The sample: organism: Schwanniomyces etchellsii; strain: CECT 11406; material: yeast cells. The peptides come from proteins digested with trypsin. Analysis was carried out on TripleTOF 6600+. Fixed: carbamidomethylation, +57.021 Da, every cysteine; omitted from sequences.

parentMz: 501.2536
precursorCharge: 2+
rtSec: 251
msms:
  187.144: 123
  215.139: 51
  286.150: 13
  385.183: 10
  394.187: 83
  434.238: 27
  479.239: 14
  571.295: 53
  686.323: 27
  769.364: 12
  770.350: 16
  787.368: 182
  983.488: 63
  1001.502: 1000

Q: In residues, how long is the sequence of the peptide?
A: 9 residues long.

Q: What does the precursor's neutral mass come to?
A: 1000.493 Da, found by subtracting 1.00728 from the m/z and multiplying the difference by 2.

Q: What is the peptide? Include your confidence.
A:
1) TITDHTTGR, probability 0.99

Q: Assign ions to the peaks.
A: 187.144 (a2), 215.139 (b2), 286.150 (y5++), 385.183 (y7-H2O++), 394.187 (y7++), 434.238 (y4), 571.295 (y5), 686.323 (y6), 769.364 (y7-H2O), 770.350 (y7-NH3), 787.368 (y7), 1001.502 (p)

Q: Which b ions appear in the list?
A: b2.

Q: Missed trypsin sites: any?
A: Zero.

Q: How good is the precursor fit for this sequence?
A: The calculated m/z is 501.2542, so the error is -1.1 ppm.

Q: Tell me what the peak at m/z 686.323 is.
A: At m/z 686.323: y6, corresponding to the last 6 residues (DHTTGR), charge 1+.